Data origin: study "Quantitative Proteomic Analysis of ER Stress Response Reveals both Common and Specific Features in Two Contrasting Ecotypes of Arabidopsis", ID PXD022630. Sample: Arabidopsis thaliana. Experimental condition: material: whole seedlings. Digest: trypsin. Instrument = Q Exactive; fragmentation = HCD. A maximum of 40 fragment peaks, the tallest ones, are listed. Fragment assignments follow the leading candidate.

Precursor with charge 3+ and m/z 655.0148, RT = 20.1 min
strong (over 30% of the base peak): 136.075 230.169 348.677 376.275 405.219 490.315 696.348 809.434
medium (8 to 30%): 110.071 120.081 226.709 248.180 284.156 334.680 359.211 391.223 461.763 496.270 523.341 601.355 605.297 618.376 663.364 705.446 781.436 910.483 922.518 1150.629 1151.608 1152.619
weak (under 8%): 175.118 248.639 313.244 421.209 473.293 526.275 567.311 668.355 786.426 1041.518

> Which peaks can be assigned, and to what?
imm. H	110.071
imm. Y	136.075
tag ion	230.169
b2(2+)	248.639
b3(2+)	284.156
b4(2+)	348.677
b1	359.211
y1	376.275
y4(2+)	391.223
b5(2+)	405.219
b6(2+)	461.763
y2-NH3	473.293
y2	490.315
b2	496.270
b3	567.311
y3-NH3	601.355
y3	618.376
a4	668.355
b4	696.348
y4	781.436
b5	809.434
y5	910.483
b6	922.518
y6	1041.518

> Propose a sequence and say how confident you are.
[TMT6plex]-EHAELLMEYQNK[TMT6plex]
Est. probability: 99%